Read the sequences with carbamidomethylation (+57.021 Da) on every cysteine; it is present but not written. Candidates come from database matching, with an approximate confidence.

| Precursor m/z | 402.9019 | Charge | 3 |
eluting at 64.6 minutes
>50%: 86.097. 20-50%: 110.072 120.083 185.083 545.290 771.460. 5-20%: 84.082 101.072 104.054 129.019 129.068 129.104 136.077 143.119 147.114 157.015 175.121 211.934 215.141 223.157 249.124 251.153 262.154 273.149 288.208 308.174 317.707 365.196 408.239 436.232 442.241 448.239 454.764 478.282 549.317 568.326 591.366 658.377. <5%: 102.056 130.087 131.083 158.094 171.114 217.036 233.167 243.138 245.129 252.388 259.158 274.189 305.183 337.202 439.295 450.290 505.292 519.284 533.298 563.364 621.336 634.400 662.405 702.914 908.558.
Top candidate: AGGLHLLPWSR, 0.99
Modifications: none
Chemical formula: C56H87N17O13
Calculated mass: 1205.6669 Da
Error: +14.0 ppm
Matched intensity: 60%
Bond coverage: 9 of 10
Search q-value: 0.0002
Source protein: Uncharacterized protein KIAA2013 (KIAA2013, Q8IYS2)
Protein positions: 44-54
Protein's organism: Homo sapiens
Precursor neutral mass: 1205.684 Da
Order not fixed by the main ion series: G3-L4
Ion assignments:
m/z 86.097: L/I immonium
m/z 545.290: y(4)
m/z 110.072: H immonium
m/z 771.460: y(6)
m/z 175.121: y(1)
m/z 658.377: y(5)
m/z 273.149: y(4)++
m/z 448.239: y(3)
m/z 568.326: y(10)++
m/z 129.068: b(2)
m/z 365.196: internal GGLH
m/z 454.764: y(7)++
m/z 549.317: b(6)
m/z 436.232: b(5)
m/z 251.153: internal LH
m/z 262.154: y(2)
m/z 101.072: a(2)
m/z 308.174: internal GLH
m/z 143.119: internal GL-CO
m/z 408.239: a(5)
m/z 223.157: internal LH-CO
m/z 171.114: internal GL
m/z 662.405: b(7)
m/z 158.094: a(3)
m/z 245.129: y(2)-NH3

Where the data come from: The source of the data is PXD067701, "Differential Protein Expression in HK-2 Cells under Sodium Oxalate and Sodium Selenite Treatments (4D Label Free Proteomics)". The biological material was derived from Homo sapiens. Conditions of this sample: strain: HK-2; material: cells. Protein digestion was performed with trypsin. Instrument: Q Exactive (fragmentation by HCD).